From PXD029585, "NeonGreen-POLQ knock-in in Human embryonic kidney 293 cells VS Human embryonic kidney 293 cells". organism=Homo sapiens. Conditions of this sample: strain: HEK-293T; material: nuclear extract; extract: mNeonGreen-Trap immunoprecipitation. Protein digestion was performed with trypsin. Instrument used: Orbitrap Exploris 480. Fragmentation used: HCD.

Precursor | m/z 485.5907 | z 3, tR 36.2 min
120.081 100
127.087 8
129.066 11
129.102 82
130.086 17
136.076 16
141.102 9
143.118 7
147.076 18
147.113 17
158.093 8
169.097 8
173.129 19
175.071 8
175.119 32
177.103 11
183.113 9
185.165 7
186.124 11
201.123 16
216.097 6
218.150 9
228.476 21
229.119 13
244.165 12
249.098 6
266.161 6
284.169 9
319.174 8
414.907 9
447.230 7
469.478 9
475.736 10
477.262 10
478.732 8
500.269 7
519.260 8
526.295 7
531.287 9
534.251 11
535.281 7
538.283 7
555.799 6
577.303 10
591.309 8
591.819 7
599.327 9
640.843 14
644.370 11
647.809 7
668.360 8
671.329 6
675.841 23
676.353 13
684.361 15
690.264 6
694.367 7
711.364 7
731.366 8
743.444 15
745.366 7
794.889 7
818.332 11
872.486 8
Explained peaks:
147.113	y(1) +K
218.150	y(2) +A
668.360	y(6)
591.309	y(10)^2
640.843	y(11)^2 +V
684.361	y(12)^2 +S
175.071	b(2) +SS
129.102	y(1)-H2O
130.086	y(1)-NH3
201.123	y(2)-NH3
675.841	y(12)-NH3^2
147.076	a(2)
Plausible peptides:
1) SSVEREVAEHLAK: 99%
PTMs: none | Formula: C61H103N19O22 | Monoisotopic mass: 1453.7525 Da | Intensity explained: 28% | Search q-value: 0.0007 | From protein: Transcription regulator protein BACH1 (BACH1, O14867)